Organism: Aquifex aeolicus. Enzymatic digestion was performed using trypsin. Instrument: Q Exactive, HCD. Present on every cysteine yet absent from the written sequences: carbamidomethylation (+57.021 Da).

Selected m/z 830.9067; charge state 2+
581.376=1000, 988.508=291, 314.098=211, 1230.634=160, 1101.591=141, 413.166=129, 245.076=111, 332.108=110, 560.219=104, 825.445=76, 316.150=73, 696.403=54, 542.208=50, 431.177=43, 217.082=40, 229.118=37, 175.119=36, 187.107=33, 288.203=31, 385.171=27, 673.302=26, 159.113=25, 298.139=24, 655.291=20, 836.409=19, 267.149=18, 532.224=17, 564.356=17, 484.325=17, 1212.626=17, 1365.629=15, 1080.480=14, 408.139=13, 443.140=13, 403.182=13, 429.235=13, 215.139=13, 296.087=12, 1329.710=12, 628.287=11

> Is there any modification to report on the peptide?
No, none to report.

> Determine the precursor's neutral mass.
1659.799 Da, which is the difference m/z − 1.00728 multiplied by 2.

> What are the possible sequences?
{"DESVEIYEDPPVIR": "99%"}

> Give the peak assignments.
internal SV-CO: 159.11
y1: 175.12
internal SV: 187.11
a2: 217.08
internal VE: 229.12
b2: 245.08
y2: 288.20
internal ESV-H2O: 298.14
b3-H2O: 314.10
internal ESV: 316.15
b3: 332.11
a4: 403.18
internal YED: 408.14
b4-H2O: 413.17
internal SVEI: 429.24
b4: 431.18
y4: 484.33
a5: 532.22
b5-H2O: 542.21
b5: 560.22
y5: 581.38
b6-H2O: 655.29
b6: 673.30
y6: 696.40
y7: 825.45
y8: 988.51
y9: 1101.59
y10-H2O: 1212.63
y10: 1230.63
y11: 1329.71

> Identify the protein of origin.
DUF507 family protein (aq_1752, O67633), residues 113 to 126.

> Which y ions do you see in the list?
y1, y2, y4, y5, y6, y7, y8, y9, y10 and y11.